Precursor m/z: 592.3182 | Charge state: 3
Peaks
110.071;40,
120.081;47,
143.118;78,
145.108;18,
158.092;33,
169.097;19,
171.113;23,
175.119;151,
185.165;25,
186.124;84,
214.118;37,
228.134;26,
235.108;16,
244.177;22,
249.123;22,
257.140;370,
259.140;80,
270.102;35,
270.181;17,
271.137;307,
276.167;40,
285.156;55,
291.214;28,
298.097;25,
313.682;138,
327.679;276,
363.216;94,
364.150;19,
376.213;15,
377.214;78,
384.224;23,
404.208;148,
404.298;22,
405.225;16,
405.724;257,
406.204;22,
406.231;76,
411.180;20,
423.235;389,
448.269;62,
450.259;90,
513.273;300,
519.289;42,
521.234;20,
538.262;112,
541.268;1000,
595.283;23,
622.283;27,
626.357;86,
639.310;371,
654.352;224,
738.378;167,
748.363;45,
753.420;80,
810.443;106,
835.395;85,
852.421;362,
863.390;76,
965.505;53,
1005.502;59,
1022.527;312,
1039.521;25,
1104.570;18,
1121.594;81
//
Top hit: [+144.1021]-VC[+57.0215]HLVGINVTDFTR 99%
PTMs: an iTRAQ 4-plex tag on the N-terminus and carbamidomethylation on C2
Chemical formula: C75[13C]3H127N22[15N]O22S
Calculated monoisotopic mass: 1773.9318 Da
Share of listed intensity explained: 84%
Backbone bonds with an ion: 13 of 13
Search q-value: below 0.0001
Neutral mass: 1773.933 Da
Assignments:
- immonium H, 110.071
- immonium F, 120.081
- internal-GI-CO, 143.118
- tag ion, 145.108
- y1-NH3, 158.092
- internal-GI, 171.113
- y1, 175.119
- internal-NV-CO, 186.124
- internal-NV, 214.118
- internal-IN, 228.134
- b1, 244.177
- internal-FT, 249.123
- y2-NH3, 259.140
- internal-C[+57.0215]H-CO, 270.102
- internal-LVG, 270.181
- b3++, 271.137
- y2, 276.167
- internal-GIN, 285.156
- internal-C[+57.0215]H, 298.097
- b4++, 327.679
- internal-TDF, 364.150
- a2, 376.213
- b5++, 377.214
- internal-VGIN, 384.224
- b2, 404.208
- y3-H2O, 405.225
- b6++, 405.724
- y3-NH3, 406.204
- internal-C[+57.0215]HL, 411.180
- y3, 423.235
- a3, 513.273
- b8++, 519.289
- y4-NH3, 521.234
- y4, 538.262
- b3, 541.268
- y5-NH3, 622.283
- a4, 626.357
- y5, 639.310
- b4, 654.352
- y6, 738.378
- b5, 753.420
- b6, 810.443
- y7-NH3, 835.395
- y7, 852.421
- y8, 965.505
- y9-NH3, 1005.502
- y9, 1022.527
- y10-NH3, 1104.570
- y10, 1121.594

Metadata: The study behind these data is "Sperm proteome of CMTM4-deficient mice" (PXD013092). The biological material was derived from Mus musculus. Conditions of this sample: material: sperm; itraq mix: Cmtm4 knockout and wild type. The digestion used trypsin. MS instrument: Q Exactive.